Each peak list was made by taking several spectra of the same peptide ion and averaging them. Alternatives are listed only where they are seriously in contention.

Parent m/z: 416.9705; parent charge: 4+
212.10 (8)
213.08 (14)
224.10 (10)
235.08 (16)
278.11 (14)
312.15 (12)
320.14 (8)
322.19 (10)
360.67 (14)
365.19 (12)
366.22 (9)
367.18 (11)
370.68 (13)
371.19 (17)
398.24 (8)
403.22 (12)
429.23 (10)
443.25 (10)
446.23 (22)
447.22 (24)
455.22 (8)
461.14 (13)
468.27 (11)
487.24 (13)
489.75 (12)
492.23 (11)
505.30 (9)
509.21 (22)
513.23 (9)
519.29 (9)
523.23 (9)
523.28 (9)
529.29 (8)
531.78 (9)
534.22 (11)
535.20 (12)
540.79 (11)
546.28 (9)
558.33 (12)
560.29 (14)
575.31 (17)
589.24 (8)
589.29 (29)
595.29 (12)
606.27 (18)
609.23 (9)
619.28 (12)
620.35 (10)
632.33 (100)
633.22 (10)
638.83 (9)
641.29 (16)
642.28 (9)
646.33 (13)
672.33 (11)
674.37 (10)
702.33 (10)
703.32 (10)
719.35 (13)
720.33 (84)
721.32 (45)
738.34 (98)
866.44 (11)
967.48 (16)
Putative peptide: VSSPDVITKPDANHGK - highly likely
Matched intensity: 34%
Bonds covered: 7 of 15
Fragment annotation: 455.22 = y4, 641.29 = y6 +DA, 738.34 = y7 +P, 866.44 = y8 +K, 967.48 = y9 +T, 540.79 = y10^2 +I, 371.19 = b4, 312.15 = y6-H2O^2, 720.33 = y7-H2O, 721.32 = y7-NH3, 360.67 = y7-H2O^2, 531.78 = y10-H2O^2, 638.83 = y12-H2O^2, 429.23 = int DVIT

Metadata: The sample was sourced from Zea mays. Precursor fragmentation: CID.